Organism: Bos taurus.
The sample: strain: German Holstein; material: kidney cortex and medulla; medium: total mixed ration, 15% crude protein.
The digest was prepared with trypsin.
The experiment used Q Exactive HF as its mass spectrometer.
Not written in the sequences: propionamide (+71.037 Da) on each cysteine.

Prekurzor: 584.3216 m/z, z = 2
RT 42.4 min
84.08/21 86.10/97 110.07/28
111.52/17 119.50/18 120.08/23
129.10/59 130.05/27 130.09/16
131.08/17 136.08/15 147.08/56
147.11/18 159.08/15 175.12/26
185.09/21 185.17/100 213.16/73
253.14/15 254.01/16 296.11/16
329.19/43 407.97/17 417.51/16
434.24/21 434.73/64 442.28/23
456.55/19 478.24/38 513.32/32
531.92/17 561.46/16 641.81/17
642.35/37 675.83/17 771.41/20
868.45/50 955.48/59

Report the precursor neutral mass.
It comes to 1166.629 Da, via (m/z − 1.00728) × 2.

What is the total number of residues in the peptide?
Number of residues: 11.

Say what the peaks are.
175.12 y1 +R; 329.19 y3 +PG; 442.28 y4 +L; 513.32 y5 +A; 642.35 y6 +E; 868.45 y8 +PQ[Deamidated]; 434.73 y8++; 955.48 y9 +S; 478.24 y9++; 213.16 b2 +IV; 185.17 a2; 185.09 SP internal; 86.10 imm L/I

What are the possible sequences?
1. IVSPQ[Deamidated]EALPGR [fairly confident, 95%]

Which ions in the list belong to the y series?
y1, y3, y4, y5, y6, y8 and y9.